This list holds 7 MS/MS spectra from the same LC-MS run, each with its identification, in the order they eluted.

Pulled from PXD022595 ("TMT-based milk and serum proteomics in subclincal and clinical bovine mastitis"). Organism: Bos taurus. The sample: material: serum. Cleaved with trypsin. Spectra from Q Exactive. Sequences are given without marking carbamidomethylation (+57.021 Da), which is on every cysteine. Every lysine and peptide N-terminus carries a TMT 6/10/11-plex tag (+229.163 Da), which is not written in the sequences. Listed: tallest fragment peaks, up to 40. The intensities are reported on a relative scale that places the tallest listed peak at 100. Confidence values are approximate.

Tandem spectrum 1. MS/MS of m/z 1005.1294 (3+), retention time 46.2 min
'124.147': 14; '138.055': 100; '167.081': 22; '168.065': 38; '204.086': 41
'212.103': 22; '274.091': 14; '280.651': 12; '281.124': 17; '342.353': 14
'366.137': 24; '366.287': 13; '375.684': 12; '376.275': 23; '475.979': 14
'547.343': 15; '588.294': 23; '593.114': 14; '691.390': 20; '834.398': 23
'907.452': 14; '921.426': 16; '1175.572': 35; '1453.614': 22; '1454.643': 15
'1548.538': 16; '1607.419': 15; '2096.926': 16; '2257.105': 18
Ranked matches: {"SATCNASTQSSEPNSSPGNESGSGNK": "probable"}
Chemical formula: C112[13C]8H195N35[15N]2O51S
Protein: Acidic mammalian chitinase (CHIA, Q95M17)
Observed mass: 3012.366 Da
Interpreted peaks: 376.275: y_1 | 547.343: y_3 | 588.294: y_10++ | 691.390: y_5 | 834.398: b_6 | 907.452: y_7 | 921.426: b_7 | 1175.572: y_10 | 1453.614: b_12

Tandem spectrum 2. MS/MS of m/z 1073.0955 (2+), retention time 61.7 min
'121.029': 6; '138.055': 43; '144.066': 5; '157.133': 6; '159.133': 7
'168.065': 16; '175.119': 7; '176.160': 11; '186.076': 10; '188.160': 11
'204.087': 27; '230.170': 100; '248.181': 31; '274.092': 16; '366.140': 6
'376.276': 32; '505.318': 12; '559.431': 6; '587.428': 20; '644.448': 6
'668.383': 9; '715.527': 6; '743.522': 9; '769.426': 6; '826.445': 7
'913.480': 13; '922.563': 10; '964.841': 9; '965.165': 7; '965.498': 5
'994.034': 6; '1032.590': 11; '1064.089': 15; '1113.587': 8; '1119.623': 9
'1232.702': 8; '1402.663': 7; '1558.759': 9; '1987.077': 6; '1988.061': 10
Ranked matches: {"KGVCESISGTYEK": "confident"}
Chemical formula: C85[13C]12H160N19[15N]3O29S
Observed mass: 2144.176 Da
Interpreted peaks: 230.170: intact tag | 376.276: y_1 | 505.318: y_2 | 559.431: a_1 | 587.428: b_1 | 644.448: b_2 | 668.383: y_3 | 715.527: a_3 | 743.522: b_3 | 769.426: y_4 | 826.445: y_5 | 913.480: y_6 | 1032.590: b_5 | 1064.089: precursor-H2O++ | 1113.587: y_8 | 1119.623: b_6 | 1232.702: b_7 | 1402.663: y_10 | 1558.759: y_12

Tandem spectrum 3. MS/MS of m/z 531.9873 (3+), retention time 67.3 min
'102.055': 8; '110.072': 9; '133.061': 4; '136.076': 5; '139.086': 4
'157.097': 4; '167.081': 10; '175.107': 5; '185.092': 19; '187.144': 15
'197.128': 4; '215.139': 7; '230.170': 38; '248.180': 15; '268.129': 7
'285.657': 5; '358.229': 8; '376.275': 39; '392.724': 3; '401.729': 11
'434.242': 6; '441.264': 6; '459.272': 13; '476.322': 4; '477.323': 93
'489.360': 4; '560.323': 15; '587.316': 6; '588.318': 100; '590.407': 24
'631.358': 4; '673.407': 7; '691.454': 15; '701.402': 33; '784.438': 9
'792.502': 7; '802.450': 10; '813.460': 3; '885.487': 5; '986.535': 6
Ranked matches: {"GATEITTTITK": "confident"}
Chemical formula: C64[13C]8H126N14[15N]2O23
Protein: Alpha-2-macroglobulin (A2M, Q7SIH1)
Observed mass: 1592.940 Da
Interpreted peaks: 102.055: immonium E | 187.144: internal IT-CO | 197.128: internal IT-H2O | 215.139: internal IT | 230.170: intact tag | 358.229: b_2 | 376.275: y_1 | 441.264: b_3-H2O | 459.272: b_3 | 477.323: y_2 | 560.323: a_4 | 588.318: b_4 | 590.407: y_3 | 673.407: a_5 | 691.454: y_4 | 701.402: b_5 | 784.438: b_6-H2O | 792.502: y_5 | 802.450: b_6 | 885.487: b_7-H2O | 986.535: b_8-H2O

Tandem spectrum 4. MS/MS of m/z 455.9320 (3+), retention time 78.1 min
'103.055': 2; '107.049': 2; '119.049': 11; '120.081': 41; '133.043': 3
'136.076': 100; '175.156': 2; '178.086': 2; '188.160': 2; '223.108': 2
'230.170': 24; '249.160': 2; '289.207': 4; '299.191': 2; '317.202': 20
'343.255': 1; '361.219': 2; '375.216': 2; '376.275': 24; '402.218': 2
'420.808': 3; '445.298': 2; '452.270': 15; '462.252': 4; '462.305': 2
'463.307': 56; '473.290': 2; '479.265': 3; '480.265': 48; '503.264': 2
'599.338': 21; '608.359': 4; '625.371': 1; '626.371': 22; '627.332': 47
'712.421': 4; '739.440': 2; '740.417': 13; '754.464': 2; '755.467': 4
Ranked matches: {"SYFLYSK": "confident"}
Chemical formula: C61[13C]8H102N10[15N]2O16
Observed mass: 1364.774 Da
Interpreted peaks: 120.081: immonium F | 136.076: immonium Y | 230.170: intact tag | 289.207: a_1 | 317.202: b_1 | 376.275: y_1 | 445.298: y_2-H2O | 452.270: a_2 | 462.252: b_2-H2O | 463.307: y_2 | 480.265: b_2 | 599.338: a_3 | 608.359: y_3-H2O | 626.371: y_3 | 627.332: b_3 | 712.421: a_4 | 740.417: b_4

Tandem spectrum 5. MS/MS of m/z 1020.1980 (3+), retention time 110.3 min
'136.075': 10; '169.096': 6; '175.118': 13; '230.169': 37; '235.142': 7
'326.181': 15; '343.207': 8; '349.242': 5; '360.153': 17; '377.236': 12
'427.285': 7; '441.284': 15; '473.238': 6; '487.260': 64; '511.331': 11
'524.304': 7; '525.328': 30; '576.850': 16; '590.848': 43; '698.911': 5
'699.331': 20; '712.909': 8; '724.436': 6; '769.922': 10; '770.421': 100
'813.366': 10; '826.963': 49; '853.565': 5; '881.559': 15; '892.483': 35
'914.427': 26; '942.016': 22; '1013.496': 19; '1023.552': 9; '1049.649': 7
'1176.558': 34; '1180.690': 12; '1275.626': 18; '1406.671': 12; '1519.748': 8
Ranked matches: {"FFKPAMPFDLMVYVTNPDGSPAR": "confident"}
Chemical formula: C137[13C]8H218N30[15N]2O36S2
Protein: Complement C3 (C3, Q2UVX4)
Observed mass: 3057.572 Da
Interpreted peaks: 136.075: immonium Y | 169.096: internal PA | 175.118: y_1 | 230.169: intact tag | 326.181: y_3-NH3 | 343.207: y_3 | 349.242: a_1 | 360.153: internal PFD | 377.236: b_1 | 441.284: b_3++ | 473.238: internal PFDL | 487.260: y_5 | 524.304: b_2 | 525.328: b_5++ | 590.848: b_6++ | 699.331: y_7 | 712.909: b_8++ | 770.421: b_9++ | 826.963: b_10++ | 853.565: a_3 | 881.559: b_3 | 892.483: b_11++ | 914.427: y_9 | 942.016: b_12++ | 1013.496: y_10 | 1023.552: b_13++ | 1049.649: b_5 | 1176.558: y_11 | 1180.690: b_6 | 1275.626: y_12 | 1406.671: y_13 | 1519.748: y_14

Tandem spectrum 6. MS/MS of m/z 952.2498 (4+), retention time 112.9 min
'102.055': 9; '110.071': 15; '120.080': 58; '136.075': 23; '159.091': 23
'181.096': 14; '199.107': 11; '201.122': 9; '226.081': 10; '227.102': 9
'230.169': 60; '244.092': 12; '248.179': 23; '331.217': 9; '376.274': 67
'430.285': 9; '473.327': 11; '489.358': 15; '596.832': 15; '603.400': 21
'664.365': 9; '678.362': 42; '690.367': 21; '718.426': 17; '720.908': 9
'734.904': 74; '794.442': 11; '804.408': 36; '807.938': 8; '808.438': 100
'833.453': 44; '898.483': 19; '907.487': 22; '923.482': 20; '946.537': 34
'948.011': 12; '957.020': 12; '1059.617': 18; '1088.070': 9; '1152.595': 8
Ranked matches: {"DVDKEFYLFPTVFDENESLLLDDNIK": "probable"}
Chemical formula: C167[13C]12H272N33[15N]3O54
Protein: ferroxidase (CP, A0A3Q1NJB1)
Observed mass: 3804.970 Da
Interpreted peaks: 102.055: immonium E | 120.080: immonium F | 136.075: immonium Y | 181.096: internal PT-H2O | 199.107: internal PT | 201.122: internal TV | 226.081: internal EN-H2O | 230.169: intact tag | 244.092: internal EN | 376.274: y_1 | 489.358: y_2 | 596.832: b_6++ | 603.400: y_3 | 678.362: b_7++ | 718.426: y_4 | 734.904: b_8++ | 808.438: b_9++ | 833.453: y_5 | 898.483: b_11-H2O++ | 907.487: b_11++ | 946.537: y_6 | 957.020: b_12++ | 1059.617: y_7 | 1088.070: b_14++ | 1152.595: b_15++

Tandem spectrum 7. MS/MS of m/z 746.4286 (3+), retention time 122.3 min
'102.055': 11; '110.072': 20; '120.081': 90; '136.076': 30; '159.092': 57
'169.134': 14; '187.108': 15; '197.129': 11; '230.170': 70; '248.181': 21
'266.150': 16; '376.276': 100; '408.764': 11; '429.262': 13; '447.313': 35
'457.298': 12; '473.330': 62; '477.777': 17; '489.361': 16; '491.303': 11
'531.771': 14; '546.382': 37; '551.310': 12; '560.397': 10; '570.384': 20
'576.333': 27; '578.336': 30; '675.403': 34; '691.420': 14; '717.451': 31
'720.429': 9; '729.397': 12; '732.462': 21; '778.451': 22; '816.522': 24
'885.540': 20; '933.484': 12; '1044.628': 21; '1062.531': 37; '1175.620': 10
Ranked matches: {"NILFVIDVSGSMWGIK": "confident"}
Chemical formula: C99[13C]8H171N21[15N]2O26S
Protein: Inter-alpha-trypsin inhibitor heavy chain 2 (ITIH2, A0AAA9RW75)
Observed mass: 2236.264 Da
Interpreted peaks: 120.081: immonium F | 159.092: immonium W | 187.108: internal VS | 230.170: intact tag | 376.276: y_1 | 457.298: b_2 | 489.361: y_2 | 546.382: y_3 | 570.384: b_3 | 717.451: b_4 | 732.462: y_4 | 816.522: b_5 | 1044.628: b_7
Likely co-fragmented peptide: DSITTWEILAVSLSDK, 3+, precursor 746.09. Ions: 491.303: y_2 | 578.336: y_3 | 691.420: y_4 | 778.451: y_5 | 933.484: b_6 | 1062.531: b_7 | 1175.620: b_8